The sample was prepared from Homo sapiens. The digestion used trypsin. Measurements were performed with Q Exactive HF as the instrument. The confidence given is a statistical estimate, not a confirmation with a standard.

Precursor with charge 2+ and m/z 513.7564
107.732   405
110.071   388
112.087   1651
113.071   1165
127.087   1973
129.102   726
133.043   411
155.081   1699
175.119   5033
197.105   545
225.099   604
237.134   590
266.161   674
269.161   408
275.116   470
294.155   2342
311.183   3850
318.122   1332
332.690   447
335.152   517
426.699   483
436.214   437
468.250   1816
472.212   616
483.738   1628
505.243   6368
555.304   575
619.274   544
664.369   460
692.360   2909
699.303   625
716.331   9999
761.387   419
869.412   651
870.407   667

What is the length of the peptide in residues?
8 residues long.

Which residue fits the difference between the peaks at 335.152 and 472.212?
The spacing comes out at 137.060. That corresponds to histidine (H), residue mass 137.059.

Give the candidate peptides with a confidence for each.
GPRPFHC[Carbamidomethyl]R (0.99)

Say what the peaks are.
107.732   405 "unassigned"
110.071   388 "Imm-H"
112.087   1651 "Imm-R-NH3"
113.071   1165 "unassigned"
127.087   1973 "a2"
129.102   726 "unassigned"
133.043   411 "Imm-C(cam)"
155.081   1699 "b2"
175.119   5033 "y1"
197.105   545 "unassigned"
225.099   604 "unassigned"
237.134   590 "unassigned"
266.161   674 "unassigned"
269.161   408 "unassigned"
275.116   470 "unassigned"
294.155   2342 "b3-NH3"
311.183   3850 "b3"
318.122   1332 "y2-NH3"
332.690   447 "unassigned"
335.152   517 "y2"
426.699   483 "b7^2"
436.214   437 "unassigned"
468.250   1816 "unassigned"
472.212   616 "y3"
483.738   1628 "unassigned"
505.243   6368 "prec-NH3^2"
555.304   575 "b5"
619.274   544 "y4"
664.369   460 "a6"
692.360   2909 "b6"
699.303   625 "y5-NH3"
716.331   9999 "y5"
761.387   419 "unassigned"
869.412   651 "unassigned"
870.407   667 "unassigned"

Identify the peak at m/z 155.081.
At m/z 155.081 the ion is b2, which denotes the first 2 residues (GP), charge 1+.

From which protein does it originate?
Histidine-rich glycoprotein (HRG, P04196), residues 446 to 453.

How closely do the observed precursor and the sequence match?
Calc. m/z 513.7562, error +0.5 ppm.